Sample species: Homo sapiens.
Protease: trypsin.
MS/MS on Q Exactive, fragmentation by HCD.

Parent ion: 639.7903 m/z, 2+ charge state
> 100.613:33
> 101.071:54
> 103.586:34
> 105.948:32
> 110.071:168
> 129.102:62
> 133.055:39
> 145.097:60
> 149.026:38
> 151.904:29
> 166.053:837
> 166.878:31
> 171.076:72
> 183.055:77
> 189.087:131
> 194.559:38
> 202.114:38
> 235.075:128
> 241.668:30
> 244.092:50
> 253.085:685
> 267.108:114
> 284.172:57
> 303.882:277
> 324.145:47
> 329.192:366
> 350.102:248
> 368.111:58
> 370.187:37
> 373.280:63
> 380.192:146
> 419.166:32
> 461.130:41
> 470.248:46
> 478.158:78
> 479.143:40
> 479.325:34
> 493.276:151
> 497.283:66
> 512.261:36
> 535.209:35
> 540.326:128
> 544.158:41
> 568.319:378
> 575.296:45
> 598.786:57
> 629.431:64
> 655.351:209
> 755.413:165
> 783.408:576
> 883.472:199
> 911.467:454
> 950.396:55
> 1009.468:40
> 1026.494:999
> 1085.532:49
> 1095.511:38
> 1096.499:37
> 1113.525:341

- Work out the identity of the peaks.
  166.053 y1; 253.085 y2; 368.111 y3; 329.192 b3; 497.283 b5; 568.319 b6; 655.351 b7; 783.408 b8; 911.467 b9; 1026.494 b10; 1113.525 b11; 189.087 y2-CH4SO; 235.075 y2-H2O; 350.102 y3-H2O; 478.158 y4-H2O; 479.143 y4-NH3; 1009.468 b10-NH3; 1095.511 b11-H2O; 1096.499 b11-NH3; 145.097 a2; 540.326 a6; 755.413 a8; 883.472 a9; 1085.532 a11; 244.092 internal QD; 101.071 imm(Q)

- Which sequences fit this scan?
  TARPAASQQDSM[Oxidation]
ID confidence: firm

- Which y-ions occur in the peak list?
  y1, y2 and y3.